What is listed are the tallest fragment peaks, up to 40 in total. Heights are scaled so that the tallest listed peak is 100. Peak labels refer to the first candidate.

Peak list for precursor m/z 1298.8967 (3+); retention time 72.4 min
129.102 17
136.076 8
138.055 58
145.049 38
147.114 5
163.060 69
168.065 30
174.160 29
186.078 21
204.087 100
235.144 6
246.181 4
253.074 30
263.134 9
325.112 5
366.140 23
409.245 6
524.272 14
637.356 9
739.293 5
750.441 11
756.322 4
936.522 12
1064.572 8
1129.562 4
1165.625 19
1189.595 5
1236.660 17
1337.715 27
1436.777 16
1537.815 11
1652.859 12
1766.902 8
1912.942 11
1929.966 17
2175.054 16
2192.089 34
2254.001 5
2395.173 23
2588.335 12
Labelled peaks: y1 +K 147.11 | y2 +V 246.18 | y3 +Y 409.25 | y4 +D 524.27 | y5 +I 637.36 | y6 +L 750.44 | y7 +W 936.52 | y8 +Q 1064.57 | y9 +T 1165.63 | y10 +A 1236.66 | y11 +T 1337.72 | y12 +V 1436.78 | y13 +T 1537.82 | y14 +D 1652.86 | y15 +N 1766.90 | y16 +Y 1929.97 | b6 756.32 | y1-H2O 129.10 | y16-NH3 1912.94 | b6-NH3 739.29 | a2 235.14 | HexNAc fragment 138.06 | HexNAc-2H2O 168.07 | HexNAc-H2O 186.08 | HexNAc 204.09 | HexHexNAc 366.14 | Y0 2192.09 | Y1 2395.17 | imm Y 136.08
Best candidate: YVYN(HexNAc2Hex8)DTVTATQWLIDYVK
Match confidence: 0.90
Next best: -
Mods: an N-glycan of composition HexNAc2Hex8 on N4
Error: +0.8 ppm
Explained intensity: 71%
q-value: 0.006
Residues whose order the peaks leave open: Y1-V2

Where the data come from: The protease here was trypsin.